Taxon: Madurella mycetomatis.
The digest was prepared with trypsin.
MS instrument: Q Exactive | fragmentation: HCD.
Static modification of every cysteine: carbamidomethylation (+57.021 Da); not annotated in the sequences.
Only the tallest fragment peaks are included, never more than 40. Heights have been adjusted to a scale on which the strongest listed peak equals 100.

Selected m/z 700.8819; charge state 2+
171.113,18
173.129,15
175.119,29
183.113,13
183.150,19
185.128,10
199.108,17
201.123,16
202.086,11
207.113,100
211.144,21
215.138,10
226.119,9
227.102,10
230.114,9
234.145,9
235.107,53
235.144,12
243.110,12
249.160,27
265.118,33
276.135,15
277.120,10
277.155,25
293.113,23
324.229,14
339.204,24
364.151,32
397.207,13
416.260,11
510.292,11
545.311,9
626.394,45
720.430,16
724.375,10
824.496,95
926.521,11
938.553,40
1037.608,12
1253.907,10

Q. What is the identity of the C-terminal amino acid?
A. Residue: arginine (R).

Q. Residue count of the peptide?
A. Length: 12 residues.

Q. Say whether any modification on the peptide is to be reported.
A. The answer is no.

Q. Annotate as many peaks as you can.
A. 175.119 (y1), 416.260 (y3), 626.394 (y5), 824.496 (y7), 1037.608 (y9), 235.107 (b2), 364.151 (b3), 207.113 (a2), 171.113 (internal-PT-CO), 183.150 (internal-PI-CO), 199.108 (internal-PT), 211.144 (internal-PI), 277.120 (internal-FE), 339.204 (internal-PIQ)

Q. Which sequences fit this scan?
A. SFEVNPTPIQIR (confidence 99%)

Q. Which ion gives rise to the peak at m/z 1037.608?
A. m/z 1037.608 = y9; the last 9 residues (VNPTPIQIR), charge 1+.